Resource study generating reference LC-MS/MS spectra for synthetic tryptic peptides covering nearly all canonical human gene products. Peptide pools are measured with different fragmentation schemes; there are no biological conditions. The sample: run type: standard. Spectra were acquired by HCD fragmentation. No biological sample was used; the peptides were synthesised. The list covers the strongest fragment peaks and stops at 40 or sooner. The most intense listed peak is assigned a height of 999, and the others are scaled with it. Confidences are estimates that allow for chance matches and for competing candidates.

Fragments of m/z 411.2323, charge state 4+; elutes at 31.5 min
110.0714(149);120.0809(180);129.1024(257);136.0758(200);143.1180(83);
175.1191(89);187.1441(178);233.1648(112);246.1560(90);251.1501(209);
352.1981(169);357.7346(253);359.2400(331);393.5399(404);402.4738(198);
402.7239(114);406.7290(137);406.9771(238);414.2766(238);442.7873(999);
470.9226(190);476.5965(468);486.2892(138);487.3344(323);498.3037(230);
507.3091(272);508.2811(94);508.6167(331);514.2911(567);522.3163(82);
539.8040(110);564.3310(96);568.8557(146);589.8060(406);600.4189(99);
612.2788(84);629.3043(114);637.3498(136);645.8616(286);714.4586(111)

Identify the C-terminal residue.
Arginine, i.e. R.

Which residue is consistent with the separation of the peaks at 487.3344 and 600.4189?
The two peaks differ by 113.0845; this matches leucine or isoleucine (L/I), residue mass 113.0841.

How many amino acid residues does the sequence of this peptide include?
14 amino acid residues.

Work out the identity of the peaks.
175.1191 (y1 +R), 246.1560 (y2 +A), 359.2400 (y3 +L), 487.3344 (y4 +K), 600.4189 (y5 +I), 714.4586 (y6 +N), 357.7346 (y6(2+)), 414.2766 (y7(2+) +L), 442.7873 (y8(2+) +G), 507.3091 (y9(2+) +E), 564.3310 (y10(2+) +N), 645.8616 (y11(2+) +Y), 476.5965 (y12(3+) +H), 514.2911 (y13(3+) +L), 352.1981 (b3 +TLH), 629.3043 (b5 +YN), 498.3037 (y9-H2O(2+)), 637.3498 (y11-NH3(2+)), 612.2788 (b5-NH3), 187.1441 (a2), 406.7290 (parent-H2O(4+)), 406.9771 (parent-NH3(4+)), 251.1501 (int LH), 110.0714 (imm H), 136.0758 (imm Y)

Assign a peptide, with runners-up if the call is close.
TLHYNEGLNIKLAR
P(correct): 0.99
Close rivals: nothing close